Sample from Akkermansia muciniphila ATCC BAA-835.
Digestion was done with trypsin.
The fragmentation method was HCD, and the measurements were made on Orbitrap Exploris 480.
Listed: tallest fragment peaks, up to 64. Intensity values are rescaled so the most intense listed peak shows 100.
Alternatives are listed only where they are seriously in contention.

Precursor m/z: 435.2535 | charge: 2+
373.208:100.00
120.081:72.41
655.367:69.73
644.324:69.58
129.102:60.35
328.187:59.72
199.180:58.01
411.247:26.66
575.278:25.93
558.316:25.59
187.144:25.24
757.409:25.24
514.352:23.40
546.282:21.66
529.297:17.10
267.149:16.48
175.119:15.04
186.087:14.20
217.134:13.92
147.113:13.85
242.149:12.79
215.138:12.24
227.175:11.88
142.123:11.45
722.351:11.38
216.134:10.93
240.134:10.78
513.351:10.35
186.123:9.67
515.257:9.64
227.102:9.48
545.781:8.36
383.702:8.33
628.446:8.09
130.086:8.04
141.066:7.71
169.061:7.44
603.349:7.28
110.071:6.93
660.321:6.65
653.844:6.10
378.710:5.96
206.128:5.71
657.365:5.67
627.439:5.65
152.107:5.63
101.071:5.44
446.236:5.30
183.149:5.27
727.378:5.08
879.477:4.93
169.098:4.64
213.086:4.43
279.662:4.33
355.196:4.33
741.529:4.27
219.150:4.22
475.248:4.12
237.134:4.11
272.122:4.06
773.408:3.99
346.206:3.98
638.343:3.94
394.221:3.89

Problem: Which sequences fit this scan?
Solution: LTPFHVR
Reliability: confident

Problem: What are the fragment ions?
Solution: immonium F = 120.08, y_5 = 655.37, y_5++ = 328.19, y_3 = 411.25, y_4 = 558.32, a_2 = 187.14, y_1 = 175.12, b_2 = 215.14, immonium H = 110.07, y_6++ = 378.71, y_4++ = 279.66, y_5-NH3 = 638.34, y_3-NH3 = 394.22
Likely interfering peptide: LLDGVPEK/2 at m/z 435.75, with y_1 = 147.11, b_2 = 227.18, y_3 = 373.21, y_5 = 529.30, y_6 = 644.32, y_7 = 757.41